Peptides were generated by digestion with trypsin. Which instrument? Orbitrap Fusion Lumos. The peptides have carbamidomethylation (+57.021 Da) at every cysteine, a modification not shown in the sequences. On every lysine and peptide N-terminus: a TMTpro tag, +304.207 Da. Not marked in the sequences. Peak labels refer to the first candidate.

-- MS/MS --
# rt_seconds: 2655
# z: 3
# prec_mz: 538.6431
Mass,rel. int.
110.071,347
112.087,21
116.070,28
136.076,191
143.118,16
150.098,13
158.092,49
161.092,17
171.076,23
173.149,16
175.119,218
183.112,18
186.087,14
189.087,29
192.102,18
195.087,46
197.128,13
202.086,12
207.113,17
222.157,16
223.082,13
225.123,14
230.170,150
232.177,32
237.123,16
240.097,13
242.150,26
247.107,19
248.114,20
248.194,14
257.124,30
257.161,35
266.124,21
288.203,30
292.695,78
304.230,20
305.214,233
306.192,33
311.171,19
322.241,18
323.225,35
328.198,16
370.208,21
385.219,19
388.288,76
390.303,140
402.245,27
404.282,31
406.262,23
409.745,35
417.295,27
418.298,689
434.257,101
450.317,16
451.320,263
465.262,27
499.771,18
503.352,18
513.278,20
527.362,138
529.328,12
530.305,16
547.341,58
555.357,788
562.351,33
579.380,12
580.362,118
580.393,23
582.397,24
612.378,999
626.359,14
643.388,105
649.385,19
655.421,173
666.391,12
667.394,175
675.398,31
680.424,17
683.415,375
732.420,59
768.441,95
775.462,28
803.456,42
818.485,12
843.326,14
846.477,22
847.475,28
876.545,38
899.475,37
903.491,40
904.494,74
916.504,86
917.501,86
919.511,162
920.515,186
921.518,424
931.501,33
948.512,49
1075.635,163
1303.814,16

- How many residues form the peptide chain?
  9 amino acid residues.

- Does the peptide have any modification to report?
  The answer is no.

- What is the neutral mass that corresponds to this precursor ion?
  From (m/z − 1.00728) × 3 we get 1612.907 Da.

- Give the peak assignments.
  451.32  y(1) +K
580.36  y(2) +E
667.39  y(3) +S
768.44  y(4) +T
931.50  y(5) +Y
418.30  b(1) +I
555.36  b(2) +H
612.38  b(3) +G
683.42  b(4) +A
846.48  b(5) +Y
562.35  y(2)-H2O
649.39  y(3)-H2O
465.26  b(6)-H2O(2+)
390.30  a(1)
527.36  a(2)
655.42  a(4)
818.49  a(5)
161.09  int. TS-CO
171.08  int. TS-H2O
189.09  int. TS
195.09  int. HG
266.12  int. HGA
110.07  imm H
136.08  imm Y
305.21  cleaved tag

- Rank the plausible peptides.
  {"IHGAYTSEK": "confident"}

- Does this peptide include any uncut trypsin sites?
  Zero missed sites.

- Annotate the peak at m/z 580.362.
  The ion y(2) accounts for m/z 580.362: the last 2 residues (EK), charge 1+.

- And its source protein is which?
  Guanine nucleotide-binding protein-like 1 (Gnl1, P36916), residues 159 to 167.

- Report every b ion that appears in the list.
  b1, b2, b3, b4 and b5.